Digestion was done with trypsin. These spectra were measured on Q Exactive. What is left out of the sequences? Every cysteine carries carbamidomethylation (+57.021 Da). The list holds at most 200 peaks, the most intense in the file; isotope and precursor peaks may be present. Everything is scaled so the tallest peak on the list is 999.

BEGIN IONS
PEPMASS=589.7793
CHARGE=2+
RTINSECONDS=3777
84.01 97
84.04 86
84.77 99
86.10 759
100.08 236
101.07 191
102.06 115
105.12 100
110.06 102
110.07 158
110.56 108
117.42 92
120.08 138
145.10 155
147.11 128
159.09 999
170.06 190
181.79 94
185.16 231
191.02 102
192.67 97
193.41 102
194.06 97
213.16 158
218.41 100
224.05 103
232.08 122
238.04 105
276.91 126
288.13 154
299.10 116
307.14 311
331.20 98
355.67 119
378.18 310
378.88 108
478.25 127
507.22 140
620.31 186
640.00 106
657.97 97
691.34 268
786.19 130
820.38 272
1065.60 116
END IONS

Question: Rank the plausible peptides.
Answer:
- ATWEALEACK (very high)

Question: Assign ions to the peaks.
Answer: [(159.09, "immonium W"), (86.10, "immonium L/I"), (307.14, "y2"), (378.18, "y3"), (820.38, "y7"), (691.34, "y6"), (620.31, "y5"), (145.10, "a2"), (288.13, "TW internal"), (507.22, "y4"), (147.11, "y1"), (232.08, "AC internal"), (102.06, "immonium E"), (84.04, "immonium E-H2O")]

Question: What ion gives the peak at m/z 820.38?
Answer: The peak at m/z 820.38 is assigned to y7, which represents the last 7 residues (EALEACK), charge 1+.

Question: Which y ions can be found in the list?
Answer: y1, y2, y3, y4, y5, y6 and y7.